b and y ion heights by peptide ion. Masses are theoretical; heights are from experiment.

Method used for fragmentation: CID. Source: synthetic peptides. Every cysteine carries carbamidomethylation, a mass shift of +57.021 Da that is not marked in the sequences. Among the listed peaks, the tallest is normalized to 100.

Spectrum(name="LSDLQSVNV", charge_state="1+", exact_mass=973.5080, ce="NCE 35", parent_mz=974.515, peak_mz=[316.150, 418.230, 429.234, 546.288, 557.293, 644.325, 659.372, 743.393, 774.399, 857.436], abundance=[5, 1, 7, 9, 27, 11, 4, 100, 1, 35], annotation=["b3", "y4", "b4", "y5", "b5", "b6", "y6", "b7", "y7", "b8"])

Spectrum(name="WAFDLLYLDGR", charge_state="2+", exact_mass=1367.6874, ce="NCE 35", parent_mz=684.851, peak_mz=[232.140, 258.124, 312.161, 347.167, 405.192, 425.245, 460.251, 482.759, 520.219, 556.293, 591.811, 623.315, 633.303, 736.399, 746.387, 849.483, 909.451, 964.510, 1022.535, 1111.578, 1137.562, 1182.615], abundance=[15, 16, 1, 17, 9, 2, 34, 2, 13, 6, 4, 100, 26, 66, 35, 22, 19, 31, 15, 61, 11, 6], annotation=["y2", "b2", "y5++", "y3", "b3", "y7++", "y4", "y8++", "b4", "y9++", "y10++", "y5", "b5", "y6", "b6", "y7", "b7", "y8", "b8", "y9", "b9", "y10"])

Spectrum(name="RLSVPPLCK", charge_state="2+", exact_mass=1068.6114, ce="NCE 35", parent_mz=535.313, peak_mz=[270.192, 277.176, 307.143, 307.670, 325.703, 357.224, 382.245, 420.228, 456.293, 457.262, 462.260, 517.280, 553.346, 614.333, 650.398, 713.401, 763.482, 800.433, 913.518, 923.513], abundance=[1, 16, 45, 6, 11, 6, 7, 3, 89, 16, 7, 16, 10, 72, 2, 2, 100, 2, 5, 35], annotation=["b2", "b5++", "y2", "y5++", "b6++", "b3", "b7++", "y3", "b4", "y8++", "b8++", "y4", "b5", "y5", "b6", "y6", "b7", "y7", "y8", "b8"])

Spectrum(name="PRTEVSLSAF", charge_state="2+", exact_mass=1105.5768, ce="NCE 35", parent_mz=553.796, peak_mz=[166.086, 237.123, 254.161, 292.164, 324.155, 335.680, 355.209, 392.222, 435.738, 437.239, 471.256, 484.251, 524.271, 583.320, 623.340, 670.352, 783.436, 853.430, 870.468, 941.505], abundance=[28, 37, 6, 1, 21, 2, 2, 10, 33, 8, 100, 18, 18, 56, 13, 22, 83, 10, 65, 73], annotation=["y1", "y2", "b2", "b5++", "y3", "b6++", "b3", "b7++", "b8++", "y4", "b9++", "b4", "y5", "b5", "y6", "b6", "b7", "y8", "b8", "b9"])

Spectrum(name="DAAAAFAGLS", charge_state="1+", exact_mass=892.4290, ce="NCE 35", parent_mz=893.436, peak_mz=[494.261, 547.251, 565.298, 618.288, 675.310, 788.394], abundance=[2, 5, 1, 12, 12, 100], annotation=["y5", "b6", "y6", "b7", "b8", "b9"])

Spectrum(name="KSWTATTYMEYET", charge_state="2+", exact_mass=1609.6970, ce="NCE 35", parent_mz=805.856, peak_mz=[249.108, 402.214, 412.171, 503.261, 541.214, 574.298, 600.274, 672.255, 675.346, 681.805, 746.327, 776.394, 835.318, 936.366, 939.457, 1037.413, 1070.498, 1108.450, 1199.540, 1209.498, 1362.604, 1491.646], abundance=[2, 3, 7, 6, 5, 17, 6, 26, 18, 26, 100, 19, 9, 10, 28, 11, 28, 4, 55, 3, 38, 2], annotation=["y2", "b3", "y3", "b4", "y4", "b5", "b10++", "y5", "b6", "b11++", "b12++", "b7", "y6", "y7", "b8", "y8", "b9", "y9", "b10", "y10", "b11", "b12"])

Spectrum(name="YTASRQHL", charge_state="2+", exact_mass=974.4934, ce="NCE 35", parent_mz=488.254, peak_mz=[265.118, 269.161, 277.164, 320.680, 356.198, 397.219, 406.722, 423.187, 553.320, 579.289, 640.353, 707.347, 711.390, 812.437, 844.406], abundance=[14, 8, 3, 2, 32, 9, 35, 100, 5, 5, 17, 14, 56, 6, 6], annotation=["b2", "y2", "y4++", "y5++", "y6++", "y3", "y7++", "b4", "y4", "b5", "y5", "b6", "y6", "y7", "b7"])

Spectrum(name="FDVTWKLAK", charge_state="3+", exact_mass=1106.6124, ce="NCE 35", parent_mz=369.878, peak_mz=[147.113, 218.150, 263.103, 323.208, 331.234, 373.732, 423.266, 445.742, 459.329, 480.779, 481.261, 645.408, 746.456], abundance=[2, 2, 12, 3, 5, 3, 68, 1, 3, 2, 100, 5, 5], annotation=["y1", "y2", "b2", "y5++", "y3", "y6++", "y7++", "b7++", "y4", "y8++", "b8++", "y5", "y6"])

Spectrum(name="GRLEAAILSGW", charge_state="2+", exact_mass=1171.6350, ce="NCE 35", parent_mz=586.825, peak_mz=[205.097, 262.119, 327.214, 349.151, 412.753, 456.257, 462.235, 484.780, 527.294, 558.314, 575.319, 598.331, 646.356, 711.415, 717.393, 824.499, 911.531, 968.552], abundance=[31, 34, 1, 37, 3, 12, 81, 5, 7, 4, 19, 24, 5, 100, 4, 82, 45, 47], annotation=["y1", "y2", "b3", "y3", "b8++", "b4", "y4", "b10++", "b5", "y10++", "y5", "b6", "y6", "b7", "y7", "b8", "b9", "b10"])

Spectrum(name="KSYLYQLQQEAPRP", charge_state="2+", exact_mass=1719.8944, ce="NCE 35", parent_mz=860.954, peak_mz=[272.172, 369.224, 379.198, 413.214, 440.262, 469.756, 492.282, 569.304, 576.806, 615.317, 641.327, 655.345, 676.846, 697.363, 725.372, 753.391, 783.404, 796.907, 803.423, 825.421, 896.488, 938.505, 1024.546, 1066.564, 1152.605, 1229.627, 1281.647, 1342.711, 1352.684, 1449.737, 1505.775, 1592.807], abundance=[6, 38, 5, 2, 56, 3, 11, 24, 2, 7, 7, 23, 4, 43, 6, 22, 16, 25, 100, 79, 22, 57, 18, 72, 14, 81, 38, 21, 39, 1, 12, 15], annotation=["y2", "y3", "b3", "y7++", "y4", "y8++", "b4", "y5", "b9++", "y10++", "b10++", "b5", "b11++", "y6", "b12++", "y12++", "b6", "y13++", "b13++", "y7", "b7", "y8", "b8", "y9", "b9", "y10", "b10", "y11", "b11", "b12", "y12", "y13"])

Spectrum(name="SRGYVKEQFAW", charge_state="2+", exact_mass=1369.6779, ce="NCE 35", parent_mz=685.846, peak_mz=[205.097, 244.140, 276.134, 301.162, 346.198, 410.719, 423.203, 464.225, 474.749, 535.769, 548.283, 551.261, 563.294, 564.280, 583.801, 642.330, 691.389, 808.399, 820.431, 907.467, 948.490, 1095.558, 1127.552, 1166.595], abundance=[8, 5, 12, 3, 4, 5, 4, 19, 20, 19, 25, 10, 100, 19, 94, 13, 30, 14, 32, 6, 27, 11, 5, 7], annotation=["y1", "b2", "y2", "b3", "b6++", "b7++", "y3", "b4", "b8++", "y8++", "b9++", "y4", "b5", "y9++", "b10++", "y10++", "b6", "y6", "b7", "y7", "b8", "b9", "y9", "b10"])

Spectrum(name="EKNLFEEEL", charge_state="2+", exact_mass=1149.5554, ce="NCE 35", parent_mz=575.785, peak_mz=[243.140, 258.145, 261.145, 316.674, 372.188, 390.187, 445.716, 485.272, 510.238, 511.264, 519.230, 632.340, 666.298, 761.383, 779.382, 890.425, 893.425, 1019.468, 1021.520], abundance=[9, 2, 9, 4, 9, 12, 44, 7, 100, 18, 27, 10, 19, 9, 2, 9, 7, 10, 3], annotation=["b4++", "b2", "y2", "b5++", "b3", "y3", "b7++", "b4", "b8++", "y8++", "y4", "b5", "y5", "b6", "y6", "b7", "y7", "b8", "y8"])

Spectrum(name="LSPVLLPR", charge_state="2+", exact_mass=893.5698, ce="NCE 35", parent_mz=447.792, peak_mz=[175.119, 201.123, 272.172, 347.734, 385.256, 391.250, 397.245, 498.340, 510.329, 623.413, 694.461], abundance=[1, 3, 2, 100, 4, 2, 2, 3, 3, 1, 7], annotation=["y1", "b2", "y2", "y6++", "y3", "y7++", "b4", "y4", "b5", "b6", "y6"])